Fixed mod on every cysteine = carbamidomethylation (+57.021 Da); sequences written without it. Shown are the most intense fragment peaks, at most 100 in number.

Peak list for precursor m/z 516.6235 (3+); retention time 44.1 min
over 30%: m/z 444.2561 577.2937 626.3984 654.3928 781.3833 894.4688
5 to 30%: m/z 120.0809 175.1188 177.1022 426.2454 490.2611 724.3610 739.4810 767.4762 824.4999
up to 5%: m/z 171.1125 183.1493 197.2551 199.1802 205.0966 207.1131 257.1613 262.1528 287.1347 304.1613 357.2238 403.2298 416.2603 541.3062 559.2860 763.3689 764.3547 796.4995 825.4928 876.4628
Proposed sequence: RVTSPIIGFSSVER
Conf.: 99%
Close rivals: none
PTMs: none; Calculated mass: 1546.8467 Da; Backbone bonds with an ion: 11 of 13; Protein: NADP-dependent oxidoreductase domain-containing protein (SMACR_07934, A0A8S8ZDH5); Location: 313-326; Protein's organism: Sordaria macrospora; Order not shown by the fragments: R1-T3
Fragment annotation: 175.1188: y1, 304.1613: y2, 403.2298: y3, 490.2611: y4, 577.2937: y5, 724.3610: y6, 781.3833: y7, 894.4688: y8, 357.2238: b3, 444.2561: b4, 541.3062: b5, 654.3928: b6, 767.4762: b7, 824.4999: b8, 287.1347: y2-NH3, 559.2860: y5-H2O, 763.3689: y7-H2O, 764.3547: y7-NH3, 876.4628: y8-H2O, 120.0809: b2-NH3²⁺, 426.2454: b4-H2O, 262.1528: b5-H2O²⁺, 416.2603: a4, 626.3984: a6, 739.4810: a7, 796.4995: a8, 171.1125: int. IG, 177.1022: int. GF-CO, 205.0966: int. GF

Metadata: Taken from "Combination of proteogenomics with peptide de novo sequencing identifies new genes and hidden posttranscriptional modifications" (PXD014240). organism=Sordaria macrospora. Sample conditions: strain: R19027 (wild type); genotype: wild type; genome: PRJNA391581; material: mycelium; time: 7 days; medium: BMM liquid medium; method: trypsin digestion, pH 8. The protease here was trypsin.